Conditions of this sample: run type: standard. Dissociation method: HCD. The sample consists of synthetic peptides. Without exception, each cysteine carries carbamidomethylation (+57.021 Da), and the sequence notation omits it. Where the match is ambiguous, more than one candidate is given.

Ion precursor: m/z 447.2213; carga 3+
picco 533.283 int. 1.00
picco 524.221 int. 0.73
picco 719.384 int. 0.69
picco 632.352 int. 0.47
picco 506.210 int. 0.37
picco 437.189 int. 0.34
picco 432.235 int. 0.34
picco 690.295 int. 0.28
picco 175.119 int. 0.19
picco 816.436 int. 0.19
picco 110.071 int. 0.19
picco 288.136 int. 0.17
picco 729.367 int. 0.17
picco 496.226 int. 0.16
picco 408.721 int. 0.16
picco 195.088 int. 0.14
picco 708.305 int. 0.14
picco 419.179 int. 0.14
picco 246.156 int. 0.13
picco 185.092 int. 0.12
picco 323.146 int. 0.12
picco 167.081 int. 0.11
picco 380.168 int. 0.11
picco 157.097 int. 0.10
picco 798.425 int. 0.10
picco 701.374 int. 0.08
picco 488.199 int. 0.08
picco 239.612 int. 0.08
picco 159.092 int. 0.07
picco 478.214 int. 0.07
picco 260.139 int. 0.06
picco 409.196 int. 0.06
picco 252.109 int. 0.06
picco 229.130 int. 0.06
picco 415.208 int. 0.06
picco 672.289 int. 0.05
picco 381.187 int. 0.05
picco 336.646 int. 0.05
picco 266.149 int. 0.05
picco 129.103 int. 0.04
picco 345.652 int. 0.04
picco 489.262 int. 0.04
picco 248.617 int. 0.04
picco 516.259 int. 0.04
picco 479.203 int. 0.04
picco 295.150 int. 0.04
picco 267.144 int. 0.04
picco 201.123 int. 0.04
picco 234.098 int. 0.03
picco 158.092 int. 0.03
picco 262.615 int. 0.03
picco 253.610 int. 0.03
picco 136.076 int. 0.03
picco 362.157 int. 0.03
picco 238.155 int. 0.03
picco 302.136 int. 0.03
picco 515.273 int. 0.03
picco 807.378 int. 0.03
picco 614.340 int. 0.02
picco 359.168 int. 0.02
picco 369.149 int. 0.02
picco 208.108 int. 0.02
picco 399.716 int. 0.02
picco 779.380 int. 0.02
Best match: HGGAGGSPSVTWAR (prob. 0.99)
Formula: C57H86N20O18
Monoisotopic mass: 1338.6429 Da
Precursor error: -0.6 ppm
Share of listed intensity explained: 90%
Backbone bonds with an ion: 12 of 13
Order not shown by the fragments: H1-G2
Peak annotations: 533.283 = y4, 524.221 = b7, 719.384 = y6, 632.352 = y5, 506.210 = b7-18, 437.189 = b6, 432.235 = y3, 690.295 = b9-18, 175.119 = y1, 816.436 = y7, 110.071 = H immonium, 288.136 = internal TW, 496.226 = a7, 408.721 = y7^2, 195.088 = b2, 708.305 = b9, 419.179 = b6-18, 246.156 = y2, 185.092 = internal SP, 323.146 = b4, 167.081 = internal SP-18, 380.168 = b5, 157.097 = internal SP-28, 798.425 = y7-18, 701.374 = y6-18, 159.092 = W immonium, 260.139 = internal TW-28, 409.196 = a6, 252.109 = b3, 229.130 = y2-17, 415.208 = y3-17, 345.652 = b9-18^2, 516.259 = y4-17, 295.150 = a4, 267.144 = y4^2, 201.123 = internal VT, 234.098 = b3-18, 158.092 = y1-17, 262.615 = b7^2, 253.610 = b7-18^2, 362.157 = b5-18, 302.136 = b8-18^2, 515.273 = y4-18, 807.378 = b10, 614.340 = y5-18, 359.168 = internal TWA, 208.108 = y3-17^2, 399.716 = y7-18^2, 779.380 = a10